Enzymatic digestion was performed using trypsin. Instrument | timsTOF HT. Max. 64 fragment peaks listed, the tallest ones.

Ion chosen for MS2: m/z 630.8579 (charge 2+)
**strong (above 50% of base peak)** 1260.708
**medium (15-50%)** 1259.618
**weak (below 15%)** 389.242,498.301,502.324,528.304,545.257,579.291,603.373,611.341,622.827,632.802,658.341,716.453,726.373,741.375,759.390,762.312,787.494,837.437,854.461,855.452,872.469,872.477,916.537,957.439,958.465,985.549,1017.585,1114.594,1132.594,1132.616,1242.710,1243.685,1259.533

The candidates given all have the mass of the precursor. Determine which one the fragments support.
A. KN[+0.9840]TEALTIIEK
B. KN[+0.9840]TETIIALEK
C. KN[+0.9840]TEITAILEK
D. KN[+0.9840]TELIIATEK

A = KN[+0.9840]TEALTIIEK. Matched fragment ions of the b and y series: 14 for A, 8 for B, 10 for C and 6 for D.

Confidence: 0.99
Fragment assignments:
- 389.242: y3
- 502.324: y4
- 545.257: b5
- 603.373: y5
- 658.341: b6
- 716.453: y6
- 741.375: b7-H2O
- 759.390: b7
- 787.494: y7
- 854.461: b8-H2O
- 855.452: b8-NH3
- 872.469: b8
- 916.537: y8
- 985.549: b9
- 1017.585: y9
- 1114.594: b10
- 1132.616: y10
- 1260.708: precursor